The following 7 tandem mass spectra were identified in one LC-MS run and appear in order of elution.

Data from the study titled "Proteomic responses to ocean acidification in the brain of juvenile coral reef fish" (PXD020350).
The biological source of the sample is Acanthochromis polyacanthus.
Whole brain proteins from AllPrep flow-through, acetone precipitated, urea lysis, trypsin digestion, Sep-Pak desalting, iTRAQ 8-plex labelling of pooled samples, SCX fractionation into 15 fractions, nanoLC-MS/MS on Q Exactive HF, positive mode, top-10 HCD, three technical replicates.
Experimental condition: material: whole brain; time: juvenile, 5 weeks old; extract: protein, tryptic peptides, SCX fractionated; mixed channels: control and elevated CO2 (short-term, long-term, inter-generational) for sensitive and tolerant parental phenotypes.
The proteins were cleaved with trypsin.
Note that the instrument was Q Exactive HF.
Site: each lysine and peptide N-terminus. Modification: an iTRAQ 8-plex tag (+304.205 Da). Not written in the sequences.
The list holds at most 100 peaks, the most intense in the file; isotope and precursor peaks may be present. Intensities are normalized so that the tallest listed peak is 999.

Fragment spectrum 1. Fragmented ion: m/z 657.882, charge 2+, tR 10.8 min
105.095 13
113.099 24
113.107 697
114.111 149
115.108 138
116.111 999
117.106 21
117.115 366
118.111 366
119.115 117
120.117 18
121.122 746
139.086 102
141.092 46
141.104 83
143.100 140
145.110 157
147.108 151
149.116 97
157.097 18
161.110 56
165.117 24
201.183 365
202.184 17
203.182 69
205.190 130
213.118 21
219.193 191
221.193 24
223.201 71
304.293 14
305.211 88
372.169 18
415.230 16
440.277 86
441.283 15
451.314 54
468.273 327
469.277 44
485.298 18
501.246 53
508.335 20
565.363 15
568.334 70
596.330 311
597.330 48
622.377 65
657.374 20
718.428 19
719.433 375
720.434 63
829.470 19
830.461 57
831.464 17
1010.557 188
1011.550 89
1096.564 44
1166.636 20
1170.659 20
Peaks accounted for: 113.107 reporter ion | 114.111 reporter ion | 115.108 reporter ion | 116.111 reporter ion | 117.106 reporter ion | 117.115 reporter ion | 118.111 reporter ion | 119.115 reporter ion | 120.117 reporter ion | 121.122 reporter ion | 305.211 tag ion | 440.277 a1 | 441.283 a1 13C | 451.314 y1 | 468.273 b1 | 469.277 b1 13C | 508.335 y2 | 565.363 y3 | 568.334 a2 | 596.330 b2 | 597.330 b2 13C | 622.377 y4 | 719.433 y5 | 720.434 y5 13C | 830.461 y6-NH3 | 831.464 y6-NH3 13C
Proposed peptide: YQPGGGK
Conf.: confident, 99%
Explained intensity: 69%

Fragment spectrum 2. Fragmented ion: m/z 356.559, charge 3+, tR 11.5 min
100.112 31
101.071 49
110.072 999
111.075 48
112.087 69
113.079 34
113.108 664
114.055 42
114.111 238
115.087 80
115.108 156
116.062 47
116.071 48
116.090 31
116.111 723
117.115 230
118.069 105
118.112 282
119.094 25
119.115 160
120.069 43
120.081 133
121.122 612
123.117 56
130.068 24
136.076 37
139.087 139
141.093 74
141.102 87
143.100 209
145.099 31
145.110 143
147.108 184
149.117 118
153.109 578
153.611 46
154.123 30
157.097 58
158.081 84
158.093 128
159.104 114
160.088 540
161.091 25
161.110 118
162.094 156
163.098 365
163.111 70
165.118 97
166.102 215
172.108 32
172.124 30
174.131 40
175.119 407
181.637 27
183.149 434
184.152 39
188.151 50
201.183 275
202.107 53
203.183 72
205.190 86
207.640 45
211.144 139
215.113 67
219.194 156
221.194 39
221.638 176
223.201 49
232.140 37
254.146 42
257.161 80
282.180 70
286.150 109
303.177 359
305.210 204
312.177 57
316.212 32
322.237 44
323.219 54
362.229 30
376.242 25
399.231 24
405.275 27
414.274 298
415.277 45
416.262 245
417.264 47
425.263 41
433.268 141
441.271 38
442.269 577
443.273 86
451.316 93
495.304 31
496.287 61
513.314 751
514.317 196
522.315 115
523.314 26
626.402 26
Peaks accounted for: 110.072 immonium H | 111.075 immonium H 13C | 112.087 immonium R-NH3 | 113.108 reporter ion | 114.111 reporter ion | 115.108 reporter ion | 116.111 reporter ion | 117.115 reporter ion | 118.112 reporter ion | 119.115 reporter ion | 121.122 reporter ion | 158.093 y1-NH3 | 175.119 y1 | 215.113 y2-NH3 | 221.638 b1 2+ | 232.140 y2 | 257.161 y5 2+ | 282.180 int PIA | 286.150 y3-NH3 | 303.177 y3 | 305.210 tag ion | 399.231 y4-NH3 | 414.274 a1 | 415.277 a1 13C | 416.262 y4 | 417.264 y4 13C | 442.269 b1 | 443.273 b1 13C | 496.287 y5-NH3 | 513.314 y5 | 514.317 y5 13C | 626.402 y6
Proposed peptide: HIPIAGR
Conf.: confident, 99%
Explained intensity: 55%

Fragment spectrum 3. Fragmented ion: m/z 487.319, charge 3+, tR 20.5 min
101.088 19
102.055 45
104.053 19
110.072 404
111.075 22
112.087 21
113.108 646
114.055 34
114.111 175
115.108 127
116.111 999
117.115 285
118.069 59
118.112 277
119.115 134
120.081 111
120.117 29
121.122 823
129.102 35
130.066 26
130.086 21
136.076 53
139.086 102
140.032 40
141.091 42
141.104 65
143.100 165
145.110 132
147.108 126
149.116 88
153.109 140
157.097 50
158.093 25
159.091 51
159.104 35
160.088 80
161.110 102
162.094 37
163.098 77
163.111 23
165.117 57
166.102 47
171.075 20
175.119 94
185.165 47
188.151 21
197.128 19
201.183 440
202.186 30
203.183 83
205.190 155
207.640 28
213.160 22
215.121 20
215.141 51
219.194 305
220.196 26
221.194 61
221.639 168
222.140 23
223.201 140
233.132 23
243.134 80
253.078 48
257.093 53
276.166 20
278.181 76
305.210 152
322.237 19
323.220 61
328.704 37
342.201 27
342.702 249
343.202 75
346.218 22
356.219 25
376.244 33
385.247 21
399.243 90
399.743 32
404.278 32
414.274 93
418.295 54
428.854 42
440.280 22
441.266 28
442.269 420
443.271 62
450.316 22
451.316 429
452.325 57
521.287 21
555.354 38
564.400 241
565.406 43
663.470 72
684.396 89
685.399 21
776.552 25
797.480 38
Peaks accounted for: 102.055 immonium E | 110.072 immonium H | 111.075 immonium H 13C | 113.108 reporter ion | 114.111 reporter ion | 115.108 reporter ion | 116.111 reporter ion | 117.115 reporter ion | 118.112 reporter ion | 119.115 reporter ion | 120.117 reporter ion | 121.122 reporter ion | 221.639 b1 2+ | 222.140 b1 2+ 13C | 278.181 b2 2+ | 305.210 tag ion | 342.201 int ELV | 342.702 b3 2+ | 343.202 b3 2+ 13C | 356.219 int IEL | 399.243 b4 2+ | 399.743 b4 2+ 13C | 414.274 a1 | 442.269 b1 | 443.271 b1 13C | 451.316 y1 | 555.354 b2 | 564.400 y2 | 565.406 y2 13C | 663.470 y3 | 684.396 b3 | 685.399 b3 13C | 776.552 y4 | 797.480 b4
Proposed peptide: HIELVLK
Conf.: confident, 99%
Explained intensity: 61%; Protein: Protocadherin gamma-C3 (A0A3Q1EQJ9); Position in protein: 192-198

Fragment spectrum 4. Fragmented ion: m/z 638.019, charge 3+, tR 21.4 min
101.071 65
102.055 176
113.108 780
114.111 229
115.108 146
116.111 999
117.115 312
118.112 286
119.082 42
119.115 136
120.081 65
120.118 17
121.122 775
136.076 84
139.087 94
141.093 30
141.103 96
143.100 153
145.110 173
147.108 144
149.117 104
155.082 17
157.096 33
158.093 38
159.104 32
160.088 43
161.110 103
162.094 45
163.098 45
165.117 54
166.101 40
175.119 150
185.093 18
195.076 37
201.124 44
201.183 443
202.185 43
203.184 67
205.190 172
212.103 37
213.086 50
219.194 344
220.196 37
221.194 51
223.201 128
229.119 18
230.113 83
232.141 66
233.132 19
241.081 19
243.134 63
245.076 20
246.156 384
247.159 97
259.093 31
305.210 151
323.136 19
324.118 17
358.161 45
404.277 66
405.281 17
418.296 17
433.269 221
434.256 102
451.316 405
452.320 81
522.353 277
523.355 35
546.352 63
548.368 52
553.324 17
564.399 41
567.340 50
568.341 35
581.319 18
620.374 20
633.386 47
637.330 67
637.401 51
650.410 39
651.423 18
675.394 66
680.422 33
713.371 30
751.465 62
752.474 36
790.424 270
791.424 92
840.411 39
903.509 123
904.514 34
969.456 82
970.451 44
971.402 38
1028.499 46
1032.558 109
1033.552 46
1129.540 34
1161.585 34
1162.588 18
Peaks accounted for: 101.071 immonium Q | 102.055 immonium E | 113.108 reporter ion | 114.111 reporter ion | 115.108 reporter ion | 116.111 reporter ion | 117.115 reporter ion | 118.112 reporter ion | 119.115 reporter ion | 120.118 reporter ion | 121.122 reporter ion | 305.210 tag ion | 358.161 int LED | 433.269 b1 | 451.316 y1 | 452.320 y1 13C | 522.353 y2 | 523.355 y2 13C | 546.352 b2 | 633.386 y3-NH3 | 650.410 y3 | 675.394 b3 | 751.465 y4 | 752.474 y4 13C | 790.424 b4 | 791.424 b4 13C | 903.509 b5 | 904.514 b5 13C | 1161.585 b7 | 1162.588 b7 13C
Proposed peptide: QLEDLEETQAK
Conf.: confident, 99%
Explained intensity: 55%; Protein: Neuronal intermediate filament family member 2 (A0A3Q1G6P4); Position in protein: 320-330

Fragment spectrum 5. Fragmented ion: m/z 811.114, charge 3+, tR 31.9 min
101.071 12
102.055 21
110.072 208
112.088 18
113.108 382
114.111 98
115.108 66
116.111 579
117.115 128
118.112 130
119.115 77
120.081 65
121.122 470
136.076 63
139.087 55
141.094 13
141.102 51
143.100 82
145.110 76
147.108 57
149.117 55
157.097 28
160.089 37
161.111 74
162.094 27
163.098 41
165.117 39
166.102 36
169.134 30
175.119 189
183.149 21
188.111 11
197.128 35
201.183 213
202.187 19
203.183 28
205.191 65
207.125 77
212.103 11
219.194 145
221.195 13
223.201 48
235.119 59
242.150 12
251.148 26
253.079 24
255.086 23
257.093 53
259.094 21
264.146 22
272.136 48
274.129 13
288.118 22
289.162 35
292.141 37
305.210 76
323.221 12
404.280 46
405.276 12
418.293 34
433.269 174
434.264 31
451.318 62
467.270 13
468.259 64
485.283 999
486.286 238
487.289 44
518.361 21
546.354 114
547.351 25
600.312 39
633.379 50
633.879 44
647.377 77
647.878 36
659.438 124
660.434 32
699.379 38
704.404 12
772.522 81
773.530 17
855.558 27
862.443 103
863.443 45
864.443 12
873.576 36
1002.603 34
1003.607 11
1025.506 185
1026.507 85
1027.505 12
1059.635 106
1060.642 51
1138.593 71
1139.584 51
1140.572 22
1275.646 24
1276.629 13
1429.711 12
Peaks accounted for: 101.071 immonium Q | 102.055 immonium E | 110.072 immonium H | 112.088 immonium R-NH3 | 113.108 reporter ion | 114.111 reporter ion | 115.108 reporter ion | 116.111 reporter ion | 117.115 reporter ion | 118.112 reporter ion | 119.115 reporter ion | 121.122 reporter ion | 136.076 immonium Y | 169.134 int PV-CO | 175.119 y1 | 197.128 int PV | 207.125 int PH-CO | 235.119 int PH | 251.148 int HL | 272.136 y2-NH3 | 288.118 int TEG | 289.162 y2 | 292.141 y5-NH3 2+ | 305.210 tag ion | 405.276 a1 | 433.269 b1 | 467.270 y4-H2O | 468.259 y4-NH3 | 485.283 y4 | 486.286 y4 13C | 487.289 y4 13C2 | 518.361 a2 | 546.354 b2 | 600.312 y5 | 647.377 b9 2+ | 647.878 b9 2+ 13C | 659.438 b3 | 699.379 y6 | 772.522 b4 | 773.530 b4 13C | 855.558 b5-H2O | 862.443 y7 | 863.443 y7 13C | 864.443 y7 13C2 | 873.576 b5 | 1002.603 b6 | 1003.607 b6 13C | 1025.506 y8 | 1026.507 y8 13C | 1027.505 y8 13C2 | 1059.635 b7 | 1060.642 b7 13C | 1138.593 y9 | 1275.646 y10 | 1429.711 y12
Proposed peptide: QLLLTEGPHLYYVDPVNR
Conf.: confident, 99%
Explained intensity: 75%; Protein: 3-phosphoinositide-dependent protein kinase 1 (A0A3Q1FNH2); Position in protein: 485-502

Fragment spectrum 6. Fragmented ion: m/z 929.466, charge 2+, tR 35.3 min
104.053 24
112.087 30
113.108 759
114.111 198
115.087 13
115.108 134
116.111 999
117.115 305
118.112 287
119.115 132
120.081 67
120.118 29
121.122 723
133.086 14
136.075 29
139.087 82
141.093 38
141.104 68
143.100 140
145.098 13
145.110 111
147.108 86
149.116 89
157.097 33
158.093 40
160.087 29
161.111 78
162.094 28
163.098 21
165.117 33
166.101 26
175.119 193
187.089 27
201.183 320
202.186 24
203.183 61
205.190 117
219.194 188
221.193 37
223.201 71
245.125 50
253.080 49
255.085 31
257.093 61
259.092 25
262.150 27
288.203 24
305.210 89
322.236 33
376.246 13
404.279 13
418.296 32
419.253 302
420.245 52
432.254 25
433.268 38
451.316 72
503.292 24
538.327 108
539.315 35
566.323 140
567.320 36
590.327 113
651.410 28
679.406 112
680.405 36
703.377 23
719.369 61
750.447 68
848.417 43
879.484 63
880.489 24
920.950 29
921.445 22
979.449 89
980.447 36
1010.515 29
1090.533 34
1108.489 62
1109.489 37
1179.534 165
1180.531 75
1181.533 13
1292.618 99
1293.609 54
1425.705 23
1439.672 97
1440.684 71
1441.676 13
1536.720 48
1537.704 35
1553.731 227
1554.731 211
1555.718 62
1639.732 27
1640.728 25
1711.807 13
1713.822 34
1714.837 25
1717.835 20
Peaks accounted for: 104.053 immonium M | 112.087 immonium R-NH3 | 113.108 reporter ion | 114.111 reporter ion | 115.108 reporter ion | 116.111 reporter ion | 117.115 reporter ion | 118.112 reporter ion | 119.115 reporter ion | 120.118 reporter ion | 121.122 reporter ion | 158.093 y1-NH3 | 175.119 y1 | 245.125 y2-NH3 | 259.092 int EE | 262.150 y2 | 305.210 tag ion | 419.253 b1 | 432.254 y4 | 503.292 y5 | 538.327 a2 | 566.323 b2 | 590.327 y6 | 651.410 a3 | 679.406 b3 | 680.405 b3 13C | 719.369 y7 | 750.447 b4 | 848.417 y8 | 879.484 b5 | 880.489 b5 13C | 920.950 parent-NH3 2+ | 921.445 parent-NH3 2+ 13C | 979.449 y9 | 980.447 y9 13C | 1010.515 b6 | 1108.489 y10 | 1109.489 y10 13C | 1179.534 y11 | 1180.531 y11 13C | 1181.533 y11 13C2 | 1292.618 y12 | 1439.672 y13 | 1440.684 y13 13C | 1441.676 y13 13C2
Proposed peptide: NFLAEMEESAGLSR
Conf.: confident, 99%
Explained intensity: 65%

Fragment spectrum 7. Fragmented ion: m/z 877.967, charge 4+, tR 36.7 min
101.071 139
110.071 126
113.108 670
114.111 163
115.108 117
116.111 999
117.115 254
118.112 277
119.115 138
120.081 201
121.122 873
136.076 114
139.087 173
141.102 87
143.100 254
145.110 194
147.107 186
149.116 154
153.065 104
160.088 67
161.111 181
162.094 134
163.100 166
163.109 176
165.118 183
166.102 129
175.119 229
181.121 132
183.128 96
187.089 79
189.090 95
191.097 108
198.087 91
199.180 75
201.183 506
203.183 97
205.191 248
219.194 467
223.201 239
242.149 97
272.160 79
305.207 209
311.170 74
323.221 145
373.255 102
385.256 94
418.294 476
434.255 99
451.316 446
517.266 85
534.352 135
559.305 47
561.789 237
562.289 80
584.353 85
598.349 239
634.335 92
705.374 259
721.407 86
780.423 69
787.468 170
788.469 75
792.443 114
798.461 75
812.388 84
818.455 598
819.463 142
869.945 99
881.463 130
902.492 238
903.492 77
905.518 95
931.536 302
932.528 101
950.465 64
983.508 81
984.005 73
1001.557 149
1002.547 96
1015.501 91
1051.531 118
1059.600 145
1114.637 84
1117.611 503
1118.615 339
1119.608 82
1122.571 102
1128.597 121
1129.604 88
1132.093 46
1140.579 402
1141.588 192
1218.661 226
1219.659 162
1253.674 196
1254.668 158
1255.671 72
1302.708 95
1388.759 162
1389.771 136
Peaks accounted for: 113.108 reporter ion | 114.111 reporter ion | 115.108 reporter ion | 116.111 reporter ion | 117.115 reporter ion | 118.112 reporter ion | 119.115 reporter ion | 121.122 reporter ion | 418.294 b1 | 451.316 y1 | 534.352 y2-CH4SO | 598.349 y2 | 780.423 b5 | 798.461 y4 | 881.463 b6 | 983.508 y16-CH4SO 2+ | 984.005 y16-CH4SO 2+ 13C | 1015.501 y16 2+ | 1051.531 b8-H2O | 1122.571 b9-H2O | 1128.597 y18 2+ | 1140.579 b9 | 1141.588 b9 13C | 1253.674 b10 | 1254.668 b10 13C | 1255.671 b10 13C2
Proposed peptide: ISMGSTSTALLLGSPADRLDFSADSLM(+15.99)K
Conf.: fairly confident, 90%
Explained intensity: 37%